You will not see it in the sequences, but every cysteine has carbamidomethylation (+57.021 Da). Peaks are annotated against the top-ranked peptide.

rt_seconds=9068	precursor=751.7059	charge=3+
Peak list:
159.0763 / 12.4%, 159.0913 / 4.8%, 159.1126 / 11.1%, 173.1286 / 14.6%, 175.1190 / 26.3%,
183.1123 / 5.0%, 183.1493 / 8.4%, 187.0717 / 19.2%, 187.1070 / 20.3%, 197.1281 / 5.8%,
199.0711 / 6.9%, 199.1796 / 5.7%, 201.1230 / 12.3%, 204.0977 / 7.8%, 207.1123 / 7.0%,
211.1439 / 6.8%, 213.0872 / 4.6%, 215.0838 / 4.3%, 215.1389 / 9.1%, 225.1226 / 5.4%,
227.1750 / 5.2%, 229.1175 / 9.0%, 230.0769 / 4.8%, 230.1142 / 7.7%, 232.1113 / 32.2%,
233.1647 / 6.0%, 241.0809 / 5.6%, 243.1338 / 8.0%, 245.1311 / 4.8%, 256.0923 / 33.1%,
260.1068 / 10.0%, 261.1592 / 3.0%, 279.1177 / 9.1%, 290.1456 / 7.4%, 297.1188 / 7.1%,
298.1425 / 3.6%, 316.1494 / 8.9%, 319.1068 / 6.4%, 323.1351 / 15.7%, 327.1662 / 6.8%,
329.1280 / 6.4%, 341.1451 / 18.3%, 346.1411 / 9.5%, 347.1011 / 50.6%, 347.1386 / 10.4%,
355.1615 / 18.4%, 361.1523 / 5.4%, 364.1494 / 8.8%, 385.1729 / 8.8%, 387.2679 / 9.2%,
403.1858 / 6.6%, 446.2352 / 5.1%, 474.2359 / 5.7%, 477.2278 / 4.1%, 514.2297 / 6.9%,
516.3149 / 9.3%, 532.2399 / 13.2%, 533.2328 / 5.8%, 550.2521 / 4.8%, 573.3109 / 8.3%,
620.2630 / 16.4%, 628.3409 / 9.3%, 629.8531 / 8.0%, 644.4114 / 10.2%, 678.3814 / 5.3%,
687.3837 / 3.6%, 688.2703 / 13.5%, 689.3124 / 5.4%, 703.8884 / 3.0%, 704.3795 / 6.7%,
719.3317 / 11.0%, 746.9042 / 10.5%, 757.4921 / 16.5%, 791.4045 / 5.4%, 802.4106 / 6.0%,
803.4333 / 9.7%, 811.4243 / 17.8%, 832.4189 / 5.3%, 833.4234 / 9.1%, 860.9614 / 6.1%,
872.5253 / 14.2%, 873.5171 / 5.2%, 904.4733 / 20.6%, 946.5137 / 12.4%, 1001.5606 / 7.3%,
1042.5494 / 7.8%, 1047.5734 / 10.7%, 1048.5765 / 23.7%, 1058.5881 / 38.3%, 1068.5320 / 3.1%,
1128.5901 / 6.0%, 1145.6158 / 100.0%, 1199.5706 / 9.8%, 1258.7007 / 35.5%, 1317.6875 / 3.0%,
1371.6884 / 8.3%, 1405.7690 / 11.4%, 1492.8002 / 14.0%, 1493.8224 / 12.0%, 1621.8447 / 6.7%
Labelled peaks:
175.1190 y1 +R
387.2679 y3 +IV
516.3149 y4 +E
644.4114 y5 +K
757.4921 y6 +I
872.5253 y7 +D
1001.5606 y8 +E
1058.5881 y9 +G
1145.6158 y10 +S
573.3109 y10²⁺
1258.7007 y11 +I
629.8531 y11²⁺
1405.7690 y12 +F
1492.8002 y13 +S
746.9042 y13²⁺
1621.8447 y14 +E
811.4243 y14²⁺
860.9614 y15²⁺ +V
904.4733 y16²⁺ +S
187.0717 b2 +GE
347.1011 b3 +C
1128.5901 y10-NH3
159.0763 a2
319.1068 a3
159.1126 internal VS-CO
173.1286 internal IS-CO
183.1123 internal IS-H2O
187.1070 internal VS
201.1230 internal IS
215.1389 internal EI-CO
225.1226 internal EI-H2O
229.1175 internal VE
232.1113 internal CV-CO
233.1647 internal FI-CO
243.1338 internal EI
260.1068 internal CV
261.1592 internal FI
298.1425 internal SVE-H2O
316.1494 internal SVE
329.1280 internal CVS-H2O
346.1411 internal ESF-H2O
347.1386 internal CVS
364.1494 internal ESF
403.1858 internal SVES
Peptide candidates: {"GECVSVESFISGEDIKEIVR": "99%"}
Formula: C96H157N25O35S; Explained intensity: 59%; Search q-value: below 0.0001; Residues whose order the peaks leave open: G1-E2, I18-V19

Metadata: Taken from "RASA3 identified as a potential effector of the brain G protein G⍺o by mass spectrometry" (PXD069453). The sample comes from Mus musculus. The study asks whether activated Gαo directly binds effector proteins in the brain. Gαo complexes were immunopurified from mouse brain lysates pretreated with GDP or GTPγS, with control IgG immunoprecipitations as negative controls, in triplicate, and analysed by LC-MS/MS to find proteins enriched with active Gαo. The sample: material: whole brain lysate immunoprecipitate; treatment: anti-Gαo IP, GDP; dose: 100 µM nucleotide; extract: gel plug in-gel tryptic digest. Cleavage enzyme: trypsin. Note that the instrument was Q Exactive Plus.